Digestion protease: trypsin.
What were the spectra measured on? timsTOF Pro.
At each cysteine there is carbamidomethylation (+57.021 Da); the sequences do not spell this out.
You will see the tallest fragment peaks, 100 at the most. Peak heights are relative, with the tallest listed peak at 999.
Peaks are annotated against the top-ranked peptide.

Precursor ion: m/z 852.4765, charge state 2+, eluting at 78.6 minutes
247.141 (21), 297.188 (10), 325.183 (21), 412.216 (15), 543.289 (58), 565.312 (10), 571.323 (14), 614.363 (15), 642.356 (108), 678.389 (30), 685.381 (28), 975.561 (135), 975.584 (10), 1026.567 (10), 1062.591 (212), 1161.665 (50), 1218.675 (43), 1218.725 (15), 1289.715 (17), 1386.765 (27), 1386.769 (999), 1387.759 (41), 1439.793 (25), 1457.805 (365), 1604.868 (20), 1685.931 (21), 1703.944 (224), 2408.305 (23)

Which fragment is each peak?
565.312 y4 | 678.389 y5 | 975.561 y8 | 1062.591 y9 | 1161.665 y10 | 1218.675 y11 | 1289.715 y12 | 1386.769 y13 | 1457.805 y14 | 1604.868 y15 | 247.141 b2 | 543.289 b6 | 642.356 b7 | 1026.567 b11 | 685.381 y13-NH3++ | 1439.793 y14-H2O | 614.363 a7 | 1703.944 precursor | 325.183 internal PAGV | 412.216 internal PAGVS

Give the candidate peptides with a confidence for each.
VFAPAGVSPTVLNLYR, probability 0.99

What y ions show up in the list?
y4, y5, y8, y9, y10, y11, y12, y13, y14 and y15.